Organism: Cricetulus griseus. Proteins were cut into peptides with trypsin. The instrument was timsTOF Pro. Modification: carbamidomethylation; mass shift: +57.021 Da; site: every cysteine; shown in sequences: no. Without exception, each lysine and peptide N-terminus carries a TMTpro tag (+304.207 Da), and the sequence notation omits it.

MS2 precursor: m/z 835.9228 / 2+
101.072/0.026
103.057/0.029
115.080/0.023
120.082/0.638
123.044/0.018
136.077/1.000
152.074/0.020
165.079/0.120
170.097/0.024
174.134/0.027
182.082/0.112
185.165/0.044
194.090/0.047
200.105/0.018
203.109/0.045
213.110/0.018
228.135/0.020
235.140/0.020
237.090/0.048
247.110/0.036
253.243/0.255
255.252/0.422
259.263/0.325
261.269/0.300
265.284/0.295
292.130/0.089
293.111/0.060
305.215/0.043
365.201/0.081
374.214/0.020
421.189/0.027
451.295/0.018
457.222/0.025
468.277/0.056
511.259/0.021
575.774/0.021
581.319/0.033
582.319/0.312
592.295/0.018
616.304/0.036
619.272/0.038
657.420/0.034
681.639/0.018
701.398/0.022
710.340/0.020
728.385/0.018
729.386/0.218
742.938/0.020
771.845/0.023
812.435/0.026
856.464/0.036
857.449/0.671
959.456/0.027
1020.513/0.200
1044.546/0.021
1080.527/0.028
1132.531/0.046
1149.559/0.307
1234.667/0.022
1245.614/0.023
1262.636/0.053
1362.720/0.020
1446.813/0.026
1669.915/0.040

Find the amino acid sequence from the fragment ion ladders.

Precursor (2+) at m/z 835.9228: neutral mass 1669.831 Da.

We read the b series from the N-terminus, starting from a proton (1.007):
b1 468.277: +467.270 = Y with the terminal +304.21
b2 582.319: +114.042 = N
b3 729.386: +147.067 = F
b4 857.449: +128.063 = Q
b5 1020.513: +163.064 = Y
b6 1149.559: +129.046 = E
b7 1262.636: +113.077 = L/I
Subtract the last b ion from the whole peptide (MH+, less water): 390.19 = a stretch that the mass alone does not identify

What the steps support is YNFQYEL[390.19 Da]; they leave the rest open. Any L could be I.

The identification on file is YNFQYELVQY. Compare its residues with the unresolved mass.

390.19 = VQY (calculated 390.190)
The peptide's calculated mass is 1669.831 Da.

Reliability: almost certain, 99%
Fragment assignments:
136.077 → Y immonium
857.449 → b4
120.082 → F immonium
582.319 → b2
1149.559 → b6
729.386 → b3
1020.513 → b5
182.082 → y1
292.130 → y2-H2O
293.111 → y2-NH3
468.277 → b1
1262.636 → b7
1132.531 → b6-NH3
305.215 → cleaved tag
101.072 → Q immonium
1245.614 → b7-NH3
701.398 → a3
228.135 → int VQ